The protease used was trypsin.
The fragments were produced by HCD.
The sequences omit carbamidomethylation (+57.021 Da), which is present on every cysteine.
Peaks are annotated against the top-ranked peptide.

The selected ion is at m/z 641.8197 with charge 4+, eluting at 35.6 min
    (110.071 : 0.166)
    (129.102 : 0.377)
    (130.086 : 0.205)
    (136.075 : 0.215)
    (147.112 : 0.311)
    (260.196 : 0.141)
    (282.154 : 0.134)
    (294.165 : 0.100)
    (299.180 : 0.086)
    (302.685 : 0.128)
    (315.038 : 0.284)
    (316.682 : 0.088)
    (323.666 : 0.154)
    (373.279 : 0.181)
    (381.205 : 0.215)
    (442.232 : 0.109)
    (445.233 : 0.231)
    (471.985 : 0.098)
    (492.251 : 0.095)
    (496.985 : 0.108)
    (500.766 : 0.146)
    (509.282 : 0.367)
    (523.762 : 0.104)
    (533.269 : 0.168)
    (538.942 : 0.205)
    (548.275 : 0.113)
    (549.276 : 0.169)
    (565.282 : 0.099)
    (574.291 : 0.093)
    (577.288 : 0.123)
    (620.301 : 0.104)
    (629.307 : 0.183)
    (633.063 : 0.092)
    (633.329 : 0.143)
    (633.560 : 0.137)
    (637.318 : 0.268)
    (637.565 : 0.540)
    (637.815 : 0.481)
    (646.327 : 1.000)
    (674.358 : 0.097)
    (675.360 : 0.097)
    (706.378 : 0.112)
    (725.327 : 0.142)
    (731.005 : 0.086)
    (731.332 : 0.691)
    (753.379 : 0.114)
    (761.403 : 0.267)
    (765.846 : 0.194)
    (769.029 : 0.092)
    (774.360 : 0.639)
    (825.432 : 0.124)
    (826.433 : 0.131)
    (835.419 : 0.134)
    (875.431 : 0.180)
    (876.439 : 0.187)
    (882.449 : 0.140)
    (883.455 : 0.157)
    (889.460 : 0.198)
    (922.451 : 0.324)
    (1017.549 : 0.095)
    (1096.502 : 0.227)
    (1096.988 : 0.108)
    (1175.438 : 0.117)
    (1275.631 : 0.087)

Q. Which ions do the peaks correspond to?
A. [(147.112, "y1"), (260.196, "y2"), (373.279, "y3"), (706.378, "y6"), (835.419, "y7"), (922.451, "y8"), (774.360, "y13^2"), (294.165, "b2"), (316.682, "b5^2"), (761.403, "b6"), (381.205, "b6^2"), (889.460, "b7"), (445.233, "b7^2"), (1017.549, "b8"), (509.282, "b8^2"), (753.379, "b12^2"), (548.275, "b13^3"), (577.288, "b14^3"), (620.301, "b15^3"), (1096.502, "b18^2"), (731.332, "b18^3"), (769.029, "b19^3"), (129.102, "y1-18"), (130.086, "y1-17"), (765.846, "y13-17^2"), (500.766, "b8-17^2"), (637.318, "p-18^4"), (637.565, "p-17^4"), (110.071, "H immonium"), (136.075, "Y immonium"), (637.815, "p-17^4+i")]

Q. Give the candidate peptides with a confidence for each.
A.
1. HRQPLQ(deam)QKPYNNHSEMSDLLK (confidence 0.90)
2. HRQ(deam)PLQQKPYNNHSEMSDLLK (confidence 0.10)
These differ only in where the modification sits.

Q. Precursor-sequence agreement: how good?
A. theoretical_mz=641.8223; error=-4.1 ppm.